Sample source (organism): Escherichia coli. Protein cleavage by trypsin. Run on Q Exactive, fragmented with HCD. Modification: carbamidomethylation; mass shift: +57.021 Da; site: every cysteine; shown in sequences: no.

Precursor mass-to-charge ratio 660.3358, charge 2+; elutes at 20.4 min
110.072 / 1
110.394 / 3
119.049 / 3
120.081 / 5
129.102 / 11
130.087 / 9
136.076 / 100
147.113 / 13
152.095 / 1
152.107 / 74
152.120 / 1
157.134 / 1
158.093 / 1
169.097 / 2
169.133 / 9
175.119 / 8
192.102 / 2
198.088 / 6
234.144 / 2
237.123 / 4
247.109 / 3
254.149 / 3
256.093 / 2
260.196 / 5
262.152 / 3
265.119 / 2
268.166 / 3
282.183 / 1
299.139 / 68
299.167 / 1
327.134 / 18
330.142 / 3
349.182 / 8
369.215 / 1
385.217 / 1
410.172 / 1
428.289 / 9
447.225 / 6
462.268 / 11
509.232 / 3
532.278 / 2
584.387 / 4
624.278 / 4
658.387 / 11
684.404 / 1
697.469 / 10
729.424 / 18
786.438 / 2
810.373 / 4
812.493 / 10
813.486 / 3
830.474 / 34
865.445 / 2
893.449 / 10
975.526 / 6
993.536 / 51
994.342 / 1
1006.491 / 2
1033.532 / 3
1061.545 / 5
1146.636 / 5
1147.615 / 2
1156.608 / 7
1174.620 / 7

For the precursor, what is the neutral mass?
1318.657 Da [(m/z − 1.00728) × 2].

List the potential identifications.
YYYTAK(cr)LSSR
P(correct): 0.99

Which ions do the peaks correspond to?
136.076 → immonium Y
299.139 → a2
993.536 → y8
830.474 → y7
327.134 → b2
729.424 → y6
658.387 → y5
462.268 → y4
175.119 → y1
349.182 → y3
1156.608 → y9
975.526 → y8-H2O
237.123 → int. YT-CO
262.152 → y2
268.166 → int. AK(cr)
247.109 → int. YT-H2O
265.119 → int. YT
532.278 → int. YTAK(cr)
369.215 → int. TAK(cr)
158.093 → y1-NH3